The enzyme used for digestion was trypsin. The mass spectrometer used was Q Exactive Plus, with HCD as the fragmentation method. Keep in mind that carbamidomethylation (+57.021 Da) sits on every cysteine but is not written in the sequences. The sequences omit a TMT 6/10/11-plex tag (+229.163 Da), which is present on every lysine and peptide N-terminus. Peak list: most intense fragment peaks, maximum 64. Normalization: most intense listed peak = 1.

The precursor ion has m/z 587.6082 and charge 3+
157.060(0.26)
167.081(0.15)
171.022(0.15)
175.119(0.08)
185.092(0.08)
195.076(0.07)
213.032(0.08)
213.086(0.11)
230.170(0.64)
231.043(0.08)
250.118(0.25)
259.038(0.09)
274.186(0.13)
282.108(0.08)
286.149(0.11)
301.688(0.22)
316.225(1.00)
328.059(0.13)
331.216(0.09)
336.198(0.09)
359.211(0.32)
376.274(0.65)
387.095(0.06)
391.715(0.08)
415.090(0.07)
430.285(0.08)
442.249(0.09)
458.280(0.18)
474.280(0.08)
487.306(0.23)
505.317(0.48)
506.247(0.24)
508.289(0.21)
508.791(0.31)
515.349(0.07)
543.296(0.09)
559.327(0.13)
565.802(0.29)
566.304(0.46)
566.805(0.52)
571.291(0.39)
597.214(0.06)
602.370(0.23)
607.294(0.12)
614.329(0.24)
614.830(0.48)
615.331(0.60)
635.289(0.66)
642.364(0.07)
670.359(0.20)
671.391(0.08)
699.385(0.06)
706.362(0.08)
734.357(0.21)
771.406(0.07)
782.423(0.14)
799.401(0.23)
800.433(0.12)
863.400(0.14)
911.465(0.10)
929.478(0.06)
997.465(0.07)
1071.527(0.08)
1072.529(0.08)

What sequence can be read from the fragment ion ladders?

Converting the precursor at m/z 587.6082 (3+) to neutral mass gives 1759.803 Da.

Beginning at water plus a proton (19.018), read the y ions from the C-terminus:
y1 376.274: +357.256 = K(+229.16)
y2 505.317: +129.043 = E
y3 602.370: +97.053 = P
Spacing between the final y ion and MH+: 1158.44 = an unassigned stretch

We read the b series from the N-terminus, starting from a proton (1.007):
b1 359.211: +358.204 = E with the terminal +229.16
b2 506.247: +147.036 = M(+15.99)
b3 635.289: +129.042 = E
b4 734.357: +99.068 = V
b5 863.400: +129.043 = E

Joining the ladders at b 863.400 and y 602.370: 296.05 = an unassigned stretch

Together the steps give EM(+15.99)EVE[296.05 Da]PEK, with each open stretch written as its mass.

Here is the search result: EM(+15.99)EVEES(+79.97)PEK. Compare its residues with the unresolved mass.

296.05: ES(+79.97), 296.041 by calculation
Peptide mass: 1759.799 Da (calculated).

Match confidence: 99%
Labelled peaks: tag ion 230.170; y3++ 301.688; a1+ 331.216; y4-H3PO4++ 336.198; b1+ 359.211; y1+ 376.274; b2-CH4SO+ 442.249; y2-H2O+ 487.306; y2+ 505.317; b2+ 506.247; b3-CH4SO+ 571.291; y3+ 602.370; a3+ 607.294; b3+ 635.289; b4-CH4SO+ 670.359; y4-H3PO4+ 671.391; a4+ 706.362; b4+ 734.357; b5-CH4SO+ 799.401; y5-H3PO4+ 800.433; b5+ 863.400; y6-H3PO4+ 929.478